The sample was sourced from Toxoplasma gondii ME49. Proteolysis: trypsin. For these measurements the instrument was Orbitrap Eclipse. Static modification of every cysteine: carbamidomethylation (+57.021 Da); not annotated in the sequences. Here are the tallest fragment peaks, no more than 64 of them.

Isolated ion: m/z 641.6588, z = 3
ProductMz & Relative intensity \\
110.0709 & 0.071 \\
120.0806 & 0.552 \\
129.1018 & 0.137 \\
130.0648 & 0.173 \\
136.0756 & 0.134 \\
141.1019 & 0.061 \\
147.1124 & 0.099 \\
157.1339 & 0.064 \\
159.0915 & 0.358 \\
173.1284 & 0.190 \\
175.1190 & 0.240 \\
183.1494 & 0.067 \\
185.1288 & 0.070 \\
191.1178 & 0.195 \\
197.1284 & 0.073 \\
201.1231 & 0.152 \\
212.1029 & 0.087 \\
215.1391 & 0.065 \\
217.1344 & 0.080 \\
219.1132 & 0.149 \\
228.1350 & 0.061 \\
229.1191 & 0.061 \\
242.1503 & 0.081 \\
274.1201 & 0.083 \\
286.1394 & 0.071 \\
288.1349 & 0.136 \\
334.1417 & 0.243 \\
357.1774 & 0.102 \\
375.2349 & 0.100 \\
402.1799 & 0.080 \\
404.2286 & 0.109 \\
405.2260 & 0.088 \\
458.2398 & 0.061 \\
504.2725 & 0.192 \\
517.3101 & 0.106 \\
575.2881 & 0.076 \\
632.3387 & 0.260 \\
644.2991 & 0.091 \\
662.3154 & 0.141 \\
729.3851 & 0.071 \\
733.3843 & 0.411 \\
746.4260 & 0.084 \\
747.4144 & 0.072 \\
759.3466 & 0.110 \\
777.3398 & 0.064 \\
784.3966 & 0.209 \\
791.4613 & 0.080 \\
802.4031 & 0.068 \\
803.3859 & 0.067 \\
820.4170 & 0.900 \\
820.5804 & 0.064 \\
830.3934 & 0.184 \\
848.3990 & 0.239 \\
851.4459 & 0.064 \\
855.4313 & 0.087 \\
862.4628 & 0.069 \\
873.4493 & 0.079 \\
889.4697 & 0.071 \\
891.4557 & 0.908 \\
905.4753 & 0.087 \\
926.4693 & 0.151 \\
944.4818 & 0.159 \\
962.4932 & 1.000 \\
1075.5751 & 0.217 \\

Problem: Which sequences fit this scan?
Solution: FADVAASWLAASTQETVR [0.99]

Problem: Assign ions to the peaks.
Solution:
120.08,Imm-F
157.13,internal-LA-CO
159.09,Imm-W
173.13,internal-TV-CO
175.12,y1+
185.13,internal-LA
191.12,a2+
201.12,internal-TV
219.11,b2+
242.15,internal-VAA
274.12,internal-SW
286.14,internal-ADV
334.14,b3+
357.18,internal-ADVA
375.23,y3+
458.24,internal-ASWL
575.29,b6+
632.34,y5+
644.30,b7-H2O+
662.32,b7+
733.38,y6+
802.40,y7-H2O+
803.39,y7-NH3+
820.42,y7+
848.40,b8+
873.45,y8-H2O+
891.46,y8+
944.48,y9-H2O+
962.49,y9+
1075.58,y10+

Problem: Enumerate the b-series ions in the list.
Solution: b2, b3, b6, b7 and b8.

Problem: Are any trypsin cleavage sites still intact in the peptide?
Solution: Missed sites: 0.

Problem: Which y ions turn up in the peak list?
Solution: y1, y3, y5, y6, y7, y8, y9 and y10.

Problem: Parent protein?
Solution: Actin-related protein ARP4A (ARP4A, S8F7M5), residues 443 to 460.